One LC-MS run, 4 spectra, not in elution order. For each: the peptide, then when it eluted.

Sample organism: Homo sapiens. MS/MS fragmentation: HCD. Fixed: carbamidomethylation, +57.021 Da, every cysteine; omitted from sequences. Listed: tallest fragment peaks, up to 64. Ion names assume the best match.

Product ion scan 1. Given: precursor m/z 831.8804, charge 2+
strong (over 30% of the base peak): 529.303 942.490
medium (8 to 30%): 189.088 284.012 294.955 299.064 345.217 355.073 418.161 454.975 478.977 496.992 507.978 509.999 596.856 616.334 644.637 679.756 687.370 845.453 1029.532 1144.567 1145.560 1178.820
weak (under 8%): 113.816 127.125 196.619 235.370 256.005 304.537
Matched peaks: 189.09 is b2 | 345.22 is y3 | 418.16 is b5 | 529.30 is y5 | 616.33 is y6 | 687.37 is y7 | 845.45 is y9 | 942.49 is y10 | 1029.53 is y11 | 1144.57 is y12
Best candidate: TSDGGTDSPGTASPSPTK (99%)
Eluted at 20.0 min

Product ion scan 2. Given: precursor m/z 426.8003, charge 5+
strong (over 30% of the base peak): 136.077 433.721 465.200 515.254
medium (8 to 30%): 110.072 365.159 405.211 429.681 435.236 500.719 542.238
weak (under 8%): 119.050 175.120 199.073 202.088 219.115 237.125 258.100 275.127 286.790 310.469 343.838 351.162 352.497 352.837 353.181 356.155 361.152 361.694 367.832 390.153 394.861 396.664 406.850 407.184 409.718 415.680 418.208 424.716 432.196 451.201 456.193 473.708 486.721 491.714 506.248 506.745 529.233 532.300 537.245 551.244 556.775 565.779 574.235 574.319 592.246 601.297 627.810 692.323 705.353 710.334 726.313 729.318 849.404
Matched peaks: 110.07 is imm(H) | 136.08 is imm(Y) | 175.12 is y1 | 275.13 is b2 | 286.79 is b7+++ | 310.47 is b8+++ | 343.84 is y8+++ | 353.18 is y5-NH3++ | 356.16 is b6-H2O++ | 361.69 is y5++ | 365.16 is b6++ | 367.83 is b10+++ | 390.15 is b3 | 405.21 is y6++ | 418.21 is y3-NH3 | 424.72 is y7-H2O++ | 429.68 is b7++ | 433.72 is y7++ | 435.24 is y3 | 456.19 is b8-H2O++ | 465.20 is b8++ | 491.71 is b9-H2O++ | 500.72 is b9++ | 506.25 is y8-H2O++ | 506.75 is y8-NH3++ | 515.25 is y8++ | 542.24 is b10-H2O++ | 551.24 is b10++ | 556.78 is y9-H2O++ | 565.78 is y9++ | 574.24 is b5-H2O | 574.32 is y4-NH3 | 592.25 is b5 | 601.30 is y10++ | 627.81 is y11-H2O++ | 705.35 is y5-NH3 | 729.32 is b6 | 849.40 is y7-NH3
Best candidate: HHDTTHEAATYGSMRPYR (99%)
Eluted at 25.7 min

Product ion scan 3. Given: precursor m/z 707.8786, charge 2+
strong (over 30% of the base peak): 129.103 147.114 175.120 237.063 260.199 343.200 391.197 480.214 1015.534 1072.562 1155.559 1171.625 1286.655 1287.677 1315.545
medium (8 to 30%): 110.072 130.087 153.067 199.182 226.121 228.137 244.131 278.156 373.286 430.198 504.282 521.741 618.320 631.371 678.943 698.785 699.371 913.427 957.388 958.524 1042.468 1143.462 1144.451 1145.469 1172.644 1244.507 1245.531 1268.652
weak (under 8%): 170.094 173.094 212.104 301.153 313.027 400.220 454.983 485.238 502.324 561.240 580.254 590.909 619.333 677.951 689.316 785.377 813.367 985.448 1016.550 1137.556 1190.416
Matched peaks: 129.10 is y1-H2O | 130.09 is y1-NH3 | 147.11 is y1 | 212.10 is internal GGP | 226.12 is b2-H2O | 244.13 is b2 | 260.20 is y2 | 343.20 is b3 | 373.29 is y3 | 400.22 is b4 | 502.32 is y4 | 521.74 is b10++ | 631.37 is y5 | 699.37 is prec-NH3++ | 913.43 is b9 | 958.52 is y8 | 1015.53 is y9 | 1042.47 is b10 | 1072.56 is y10 | 1137.56 is b11-H2O | 1155.56 is b11 | 1171.63 is y11 | 1268.65 is b12 | 1286.66 is y12
Best candidate: KDVGGPTEEELLK (99%)
Eluted at 35.0 min

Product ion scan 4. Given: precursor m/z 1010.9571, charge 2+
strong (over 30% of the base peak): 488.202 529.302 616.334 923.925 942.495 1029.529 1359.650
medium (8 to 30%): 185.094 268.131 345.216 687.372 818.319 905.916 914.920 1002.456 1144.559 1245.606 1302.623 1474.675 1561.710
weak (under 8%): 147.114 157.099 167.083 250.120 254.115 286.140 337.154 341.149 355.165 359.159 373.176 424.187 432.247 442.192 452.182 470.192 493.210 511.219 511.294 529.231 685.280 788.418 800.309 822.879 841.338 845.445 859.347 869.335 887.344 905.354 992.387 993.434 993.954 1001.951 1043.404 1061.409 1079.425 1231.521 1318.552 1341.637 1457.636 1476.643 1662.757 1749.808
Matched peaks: 147.11 is y1 | 157.10 is internal SP-CO | 167.08 is internal SP-H2O | 185.09 is internal SP | 254.12 is b3-H2O | 268.13 is internal PST-H2O | 286.14 is internal PST | 341.15 is b4-H2O | 345.22 is y3 | 359.16 is b4 | 373.18 is internal SPST | 432.25 is y4 | 442.19 is b5-H2O | 488.20 is internal PSTSD | 511.29 is y5-H2O | 529.23 is b6-H2O | 529.30 is y5 | 616.33 is y6 | 687.37 is y7 | 788.42 is y8 | 822.88 is y18-H2O++ | 845.45 is y9 | 859.35 is b10-H2O | 914.92 is y20-H2O++ | 923.93 is y20++ | 942.50 is y10 | 992.39 is b11 | 1001.95 is prec-H2O++ | 1029.53 is y11 | 1061.41 is b12-H2O | 1079.43 is b12 | 1144.56 is y12 | 1245.61 is y13 | 1302.62 is y14 | 1341.64 is y15-H2O | 1359.65 is y15 | 1457.64 is y16-NH3 | 1474.68 is y16 | 1561.71 is y17 | 1662.76 is y18
Best candidate: SSPSTSDGGTDSPGTASPSPTK (99%)
Eluted at 21.5 min